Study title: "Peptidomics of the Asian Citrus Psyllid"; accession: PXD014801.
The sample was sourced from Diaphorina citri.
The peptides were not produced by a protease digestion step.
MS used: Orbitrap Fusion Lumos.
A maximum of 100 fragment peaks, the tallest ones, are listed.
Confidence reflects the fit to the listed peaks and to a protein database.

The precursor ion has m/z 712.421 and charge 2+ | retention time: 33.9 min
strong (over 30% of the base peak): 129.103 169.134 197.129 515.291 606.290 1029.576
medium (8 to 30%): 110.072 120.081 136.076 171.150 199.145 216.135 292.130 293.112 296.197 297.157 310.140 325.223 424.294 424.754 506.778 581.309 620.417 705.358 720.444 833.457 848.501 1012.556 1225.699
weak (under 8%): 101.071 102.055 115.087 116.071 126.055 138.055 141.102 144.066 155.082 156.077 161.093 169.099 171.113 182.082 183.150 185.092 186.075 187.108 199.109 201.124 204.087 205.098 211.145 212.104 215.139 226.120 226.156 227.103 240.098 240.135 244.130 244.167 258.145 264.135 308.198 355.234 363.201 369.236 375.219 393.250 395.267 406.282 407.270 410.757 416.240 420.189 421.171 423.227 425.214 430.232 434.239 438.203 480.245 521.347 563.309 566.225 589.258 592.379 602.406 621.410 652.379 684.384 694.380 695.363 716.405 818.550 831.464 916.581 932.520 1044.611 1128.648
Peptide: VVPVPVKVPAQQY, very high
Mods: none | Calculated mass: 1422.8235 Da | Protein's organism: Diaphorina citri | Order not fixed by the main ion series: P9-A10
Peaks accounted for:
182.082 y1
310.140 y2
438.203 y3
606.290 y5
705.358 y6
833.457 y7
932.520 y8
1029.576 y9
515.291 y9²⁺
1128.648 y10
1225.699 y11
199.145 b2
296.197 b3
395.267 b4
818.550 b8
292.130 y2-H2O
293.112 y2-NH3
420.189 y3-H2O
421.171 y3-NH3
589.258 y5-NH3
1012.556 y9-NH3
506.778 y9-NH3²⁺
171.150 a2
141.102 int. PA-CO
169.099 int. PA
169.134 int. VP-CO
197.129 int. VP
297.157 int. PAQ
325.223 int. PVK
393.250 int. VPVP
424.294 int. VPVK
425.214 int. PAQQ
521.347 int. PVPVK
592.379 int. PVKVPA
620.417 int. PVPVKV
101.071 imm Q
136.076 imm Y